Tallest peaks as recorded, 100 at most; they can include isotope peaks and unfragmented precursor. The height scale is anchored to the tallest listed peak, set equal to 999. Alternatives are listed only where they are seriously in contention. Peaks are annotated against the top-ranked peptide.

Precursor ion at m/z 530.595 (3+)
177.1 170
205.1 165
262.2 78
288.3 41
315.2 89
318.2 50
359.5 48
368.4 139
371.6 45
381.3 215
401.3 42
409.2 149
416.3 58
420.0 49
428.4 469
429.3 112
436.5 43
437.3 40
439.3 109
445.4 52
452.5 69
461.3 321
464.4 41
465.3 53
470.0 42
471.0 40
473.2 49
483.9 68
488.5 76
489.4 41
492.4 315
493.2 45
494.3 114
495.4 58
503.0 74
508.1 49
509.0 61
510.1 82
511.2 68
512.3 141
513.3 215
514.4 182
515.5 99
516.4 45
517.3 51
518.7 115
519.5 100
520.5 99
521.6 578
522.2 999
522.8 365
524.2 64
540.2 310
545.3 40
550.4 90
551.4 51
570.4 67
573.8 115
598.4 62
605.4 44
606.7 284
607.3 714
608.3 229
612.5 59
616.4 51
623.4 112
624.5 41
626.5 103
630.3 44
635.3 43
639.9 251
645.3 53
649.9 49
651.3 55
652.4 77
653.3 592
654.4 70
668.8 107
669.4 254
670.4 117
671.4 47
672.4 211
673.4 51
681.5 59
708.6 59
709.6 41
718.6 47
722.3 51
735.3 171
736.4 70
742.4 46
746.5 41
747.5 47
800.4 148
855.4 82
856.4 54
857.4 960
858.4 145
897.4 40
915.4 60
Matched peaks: 607.3 is y(5), 428.4 is b(8)^2, 461.3 is y(7)^2, 492.4 is b(9)^2, 540.2 is y(9)^2, 669.4 is b(7), 608.3 is y(5) 13C, 735.3 is y(6), 368.4 is y(6)^2, 670.4 is b(7) 13C, 550.4 is y(4), 855.4 is b(8), 736.4 is y(6) 13C, 598.4 is b(6), 856.4 is b(8) 13C, 288.3 is y(2)
Plausible peptides:
1. VPEANSAWQGDFIR - almost certain
Formula: C71H104N20O22 | Share of listed intensity explained: 26% | Cleavages seen: 7 of 13 | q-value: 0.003 | Observed mass: 1588.763 Da

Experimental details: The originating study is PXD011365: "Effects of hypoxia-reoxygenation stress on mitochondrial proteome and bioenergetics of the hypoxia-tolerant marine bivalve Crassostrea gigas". Organism of origin: Magallana gigas. Recorded for this sample: material: gill mitochondria; extract: phosphoprotein-enriched mitochondrial proteins. Digestion protease: trypsin. MS2 resolution: low (0.5 m/z tolerance).